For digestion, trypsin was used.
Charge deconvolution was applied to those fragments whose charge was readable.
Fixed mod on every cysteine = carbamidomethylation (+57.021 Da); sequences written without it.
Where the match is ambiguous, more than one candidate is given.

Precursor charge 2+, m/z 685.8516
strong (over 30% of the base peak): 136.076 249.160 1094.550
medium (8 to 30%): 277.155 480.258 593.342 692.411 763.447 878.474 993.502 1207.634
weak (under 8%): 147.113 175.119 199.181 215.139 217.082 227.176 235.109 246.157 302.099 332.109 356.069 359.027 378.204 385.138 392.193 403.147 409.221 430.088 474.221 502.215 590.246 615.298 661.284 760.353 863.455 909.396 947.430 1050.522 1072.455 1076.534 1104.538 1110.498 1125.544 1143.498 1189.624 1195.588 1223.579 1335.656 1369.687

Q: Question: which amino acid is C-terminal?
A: R, that is, arginine.

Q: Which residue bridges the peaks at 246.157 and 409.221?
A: The distance between the peaks is 163.064, which fits the residue mass of tyrosine (Y), 163.063.

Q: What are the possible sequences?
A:
1) YLTDDAVLAYAR (99%)

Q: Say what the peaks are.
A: 136.076 -> imm Y, 175.119 -> y1, 215.139 -> internal LT, 217.082 -> internal TD, 235.109 -> internal AY, 246.157 -> y2, 249.160 -> a2, 277.155 -> b2, 302.099 -> internal DDA, 332.109 -> internal TDD, 378.204 -> b3, 392.193 -> y3-NH3, 403.147 -> internal TDDA, 409.221 -> y3, 480.258 -> y4, 590.246 -> b5-H2O, 593.342 -> y5, 661.284 -> b6-H2O, 692.411 -> y6, 760.353 -> b7-H2O, 763.447 -> y7, 878.474 -> y8, 993.502 -> y9, 1076.534 -> y10-H2O, 1094.550 -> y10, 1125.544 -> b10, 1189.624 -> y11-H2O, 1207.634 -> y11

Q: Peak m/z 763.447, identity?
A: m/z 763.447, ion y7, the last 7 residues (AVLAYAR), charge 1+.

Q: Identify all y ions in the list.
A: y1, y2, y3, y4, y5, y6, y7, y8, y9, y10 and y11.

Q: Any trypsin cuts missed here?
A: Missed cleavages: none.

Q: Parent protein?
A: Nicotinamide-nucleotide adenylyltransferase (LOC113495149, A0A7E5VMK7, Trichoplusia ni), residues 238 to 249.